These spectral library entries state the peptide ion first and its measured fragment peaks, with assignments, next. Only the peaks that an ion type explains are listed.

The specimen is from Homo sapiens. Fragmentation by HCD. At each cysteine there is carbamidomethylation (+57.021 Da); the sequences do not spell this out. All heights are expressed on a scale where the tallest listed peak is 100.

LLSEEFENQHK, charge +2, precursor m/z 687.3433
{110.07, 4%} "imm. H"
{129.10, 3%} "y_1-H2O"
{130.09, 3%} "y_1-NH3"
{147.11, 7%} "y_1"
{189.09, 8%} "int. SE-CO"
{199.18, 94%} "a_2"
{201.12, 4%} "int. LS"
{217.08, 15%} "int. SE"
{227.18, 42%} "b_2"
{266.16, 5%} "y_2-H2O"
{284.17, 13%} "y_2"
{296.20, 5%} "b_3-H2O"
{314.21, 10%} "b_3"
{328.12, 3%} "int. SEE-H2O"
{346.13, 14%} "int. SEE"
{394.22, 3%} "y_3-H2O"
{395.21, 3%} "y_3-NH3"
{412.23, 3%} "y_3"
{425.24, 5%} "b_4-H2O"
{443.25, 2%} "b_4"
{457.22, 4%} "y_7-H2O++"
{459.21, 4%} "int. LSEE"
{466.22, 5%} "y_7++"
{493.20, 3%} "int. SEEF"
{509.25, 3%} "y_4-NH3"
{521.74, 5%} "y_8-H2O++"
{526.28, 18%} "y_4"
{530.74, 8%} "y_8++"
{554.29, 3%} "b_5-H2O"
{565.25, 7%} "y_9-H2O++"
{574.26, 50%} "y_9++"
{621.79, 5%} "y_10-H2O++"
{630.80, 20%} "y_10++"
{637.31, 5%} "y_5-H2O"
{655.32, 20%} "y_5"
{678.33, 11%} "parent-H2O++"
{802.39, 38%} "y_6"
{913.42, 7%} "y_7-H2O"
{914.41, 5%} "y_7-NH3"
{931.43, 30%} "y_7"
{1042.46, 4%} "y_8-H2O"
{1060.47, 20%} "y_8"
{1129.50, 9%} "y_9-H2O"
{1147.51, 100%} "y_9"
{1227.58, 2%} "b_10"
{1260.59, 5%} "y_10"
Reliability: high, 99%

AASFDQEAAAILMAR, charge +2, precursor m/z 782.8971
{101.07, 7%} "imm. Q"
{102.06, 6%} "imm. E"
{115.09, 14%} "a_2"
{120.08, 100%} "imm. F"
{143.08, 21%} "b_2"
{175.12, 41%} "y_1"
{207.11, 24%} "int. SF-CO"
{212.10, 14%} "b_3-H2O"
{230.11, 18%} "b_3"
{235.11, 53%} "int. SF"
{244.09, 13%} "int. DQ"
{246.16, 5%} "y_2"
{258.11, 5%} "int. QE"
{359.17, 5%} "b_4-H2O"
{377.19, 6%} "y_3"
{490.28, 15%} "y_4"
{603.37, 7%} "y_5"
{674.40, 24%} "y_6"
{745.43, 31%} "y_7"
{816.47, 54%} "y_8"
{945.51, 27%} "y_9"
{1056.55, 8%} "y_10-NH3"
{1073.58, 26%} "y_10"
{1188.61, 40%} "b_12"
{1335.66, 7%} "y_12"
Reliability: high, 99%